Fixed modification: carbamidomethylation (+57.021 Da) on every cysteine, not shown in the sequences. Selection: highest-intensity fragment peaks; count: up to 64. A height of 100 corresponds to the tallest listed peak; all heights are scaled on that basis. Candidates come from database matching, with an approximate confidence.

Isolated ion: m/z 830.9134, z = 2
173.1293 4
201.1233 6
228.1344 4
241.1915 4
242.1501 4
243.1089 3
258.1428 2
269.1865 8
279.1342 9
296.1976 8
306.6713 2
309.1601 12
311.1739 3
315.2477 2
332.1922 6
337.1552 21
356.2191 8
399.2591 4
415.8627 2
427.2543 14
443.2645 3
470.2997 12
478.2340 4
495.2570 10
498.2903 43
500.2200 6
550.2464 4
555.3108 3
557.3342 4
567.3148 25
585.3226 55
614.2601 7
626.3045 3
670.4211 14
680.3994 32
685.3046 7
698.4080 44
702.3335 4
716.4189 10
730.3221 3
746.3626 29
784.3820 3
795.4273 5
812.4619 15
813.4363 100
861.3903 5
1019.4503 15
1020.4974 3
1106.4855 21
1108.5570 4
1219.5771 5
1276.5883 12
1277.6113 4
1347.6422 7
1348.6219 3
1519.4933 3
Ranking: {"VTIAGLSGTDPVQCSR": 0.90}
Chemical formula: C68H117N21O25S; Bond coverage: 9 of 15; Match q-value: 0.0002; Protein match: Parkinson disease protein 7 homolog (PARK7, M3Y5C7); Location: 33-48; Precursor neutral mass: 1659.812 Da
Fragment matches: {"746.3626": "y6", "1106.4855": "y10", "1019.4503": "y9", "1276.5883": "y12", "296.1976": "b3-H2O", "1347.6422": "y13", "201.1233": "b2", "1219.5771": "y11", "861.3903": "y7", "550.2464": "y4", "173.1293": "a2"}

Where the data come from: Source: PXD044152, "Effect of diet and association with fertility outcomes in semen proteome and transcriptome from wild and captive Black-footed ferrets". Organism: Mustela nigripes. Semen from wild and captive black-footed ferrets kept on different diets (wild prairie dog diet, control horsemeat diet, vitamin E supplemented diet, carcass diet) was profiled by proteomics and transcriptomics to explore links between diet, captivity and fertility. For proteomics, semen from animals of the same diet group was pooled because protein amounts were small. Sample details: material: semen (pooled by diet group); method: C18 nanoLC 60 min, Orbitrap Exploris 480, data-dependent acquisition. The protein sample was treated with trypsin for digestion.